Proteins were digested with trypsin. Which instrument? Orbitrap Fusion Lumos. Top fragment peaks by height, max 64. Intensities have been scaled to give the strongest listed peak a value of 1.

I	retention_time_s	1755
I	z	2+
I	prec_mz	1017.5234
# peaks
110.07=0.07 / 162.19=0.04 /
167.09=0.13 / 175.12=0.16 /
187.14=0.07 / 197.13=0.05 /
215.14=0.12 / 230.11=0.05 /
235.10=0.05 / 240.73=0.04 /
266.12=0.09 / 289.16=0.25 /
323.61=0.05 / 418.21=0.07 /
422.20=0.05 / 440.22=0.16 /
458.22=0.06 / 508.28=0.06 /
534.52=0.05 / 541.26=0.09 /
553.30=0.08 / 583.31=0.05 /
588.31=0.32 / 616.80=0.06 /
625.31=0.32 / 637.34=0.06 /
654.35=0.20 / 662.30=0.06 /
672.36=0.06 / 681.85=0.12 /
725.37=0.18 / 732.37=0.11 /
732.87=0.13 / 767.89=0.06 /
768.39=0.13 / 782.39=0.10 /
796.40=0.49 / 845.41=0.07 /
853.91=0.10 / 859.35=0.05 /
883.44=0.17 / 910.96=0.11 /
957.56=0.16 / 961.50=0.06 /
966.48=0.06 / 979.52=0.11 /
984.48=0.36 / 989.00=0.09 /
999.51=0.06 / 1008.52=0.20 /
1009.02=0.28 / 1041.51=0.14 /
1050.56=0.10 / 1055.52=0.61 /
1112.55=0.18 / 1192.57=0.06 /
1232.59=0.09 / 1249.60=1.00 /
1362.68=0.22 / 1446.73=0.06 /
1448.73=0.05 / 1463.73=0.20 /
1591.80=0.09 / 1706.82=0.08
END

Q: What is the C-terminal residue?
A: It is arginine (R).

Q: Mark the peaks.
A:
y1	175.12
y2	289.16
y3	418.21
y5	588.31
y6	725.37
y7	796.40
y8	883.44
y9	984.48
y10	1055.52
y11	1249.60
y11++	625.31
y12	1362.68
y12++	681.85
y13	1463.73
y13++	732.37
y14++	767.89
y15	1591.80
y16	1706.82
y16++	853.91
b2	215.14
b7	672.36
b9	979.52
b10	1050.56
b14	1446.73
y9-H2O	966.48
y11-NH3	1232.59
y16-NH3++	845.41
b2-H2O	197.13
b6-H2O	553.30
b7-H2O	654.35
a2	187.14
precursor-H2O++	1008.52
precursor-NH3++	1009.02
int. GAT	230.11
int. H(+57.02)A	266.12
H immonium	110.07
y13++ isotope	732.87

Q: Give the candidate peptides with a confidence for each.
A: LTLDGATIH(+57.02)ATSAHGLENR, probability 0.90

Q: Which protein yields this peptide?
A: Fibronectin type-III domain-containing protein (CLI71_02445, A0A2A6EHK2), residues 313 to 331 (shared; other genes: 12).

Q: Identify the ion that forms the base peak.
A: Identity of m/z 1249.60: y11 - the last 11 residues (HATSAHGLENR), charge 1+.

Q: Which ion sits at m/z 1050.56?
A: m/z 1050.56 is identified as b10, representing the first 10 residues (LTLDGATIHA), charge 1+.